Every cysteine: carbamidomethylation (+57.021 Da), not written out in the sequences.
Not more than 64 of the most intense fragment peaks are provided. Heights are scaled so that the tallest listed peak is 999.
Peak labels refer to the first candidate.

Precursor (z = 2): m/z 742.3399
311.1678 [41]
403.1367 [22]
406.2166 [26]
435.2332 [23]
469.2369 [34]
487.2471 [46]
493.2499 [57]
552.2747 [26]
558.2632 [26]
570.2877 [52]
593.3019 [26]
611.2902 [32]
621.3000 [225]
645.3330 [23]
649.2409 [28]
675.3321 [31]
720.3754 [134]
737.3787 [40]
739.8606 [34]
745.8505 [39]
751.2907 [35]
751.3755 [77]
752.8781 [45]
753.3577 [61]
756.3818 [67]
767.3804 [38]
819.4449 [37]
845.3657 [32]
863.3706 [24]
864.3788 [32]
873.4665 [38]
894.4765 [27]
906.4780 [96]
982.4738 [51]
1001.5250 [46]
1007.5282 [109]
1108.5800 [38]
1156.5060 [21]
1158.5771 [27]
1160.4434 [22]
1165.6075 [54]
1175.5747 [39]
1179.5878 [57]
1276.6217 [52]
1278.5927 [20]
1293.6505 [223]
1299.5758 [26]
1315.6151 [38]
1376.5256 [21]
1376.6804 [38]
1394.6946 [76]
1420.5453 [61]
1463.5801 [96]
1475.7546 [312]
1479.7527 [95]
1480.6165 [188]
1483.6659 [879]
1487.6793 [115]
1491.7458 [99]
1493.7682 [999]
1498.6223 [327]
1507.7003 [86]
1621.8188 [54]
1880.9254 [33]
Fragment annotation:
b5	403.1367
y3	435.2332
y5	621.3000
b7	649.2409
b9-18	845.3657
b9	863.3706
y8	982.4738
p	1483.6659
Sequences that fit:
1. AGGGCVM(ox)TIGEM(ox)LR 0.90
PTMs: oxidation on M7 and oxidation on M12
Elemental formula: C58H102N18O21S3
Cleavages seen: 5 of 13
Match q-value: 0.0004
Residues the ladder does not order: A1-C5, T8-I9, G10-E11, M12-R14

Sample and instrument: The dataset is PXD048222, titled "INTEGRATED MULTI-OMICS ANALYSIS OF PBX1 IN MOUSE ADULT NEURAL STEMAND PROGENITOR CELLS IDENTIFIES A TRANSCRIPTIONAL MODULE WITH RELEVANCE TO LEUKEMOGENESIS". Sample origin: Mus musculus. Protease for the digest: trypsin. The peptides were measured on timsTOF Pro 2. Peaks come from MaxQuant's processed lists, in which most multiply charged fragments are given as 1+.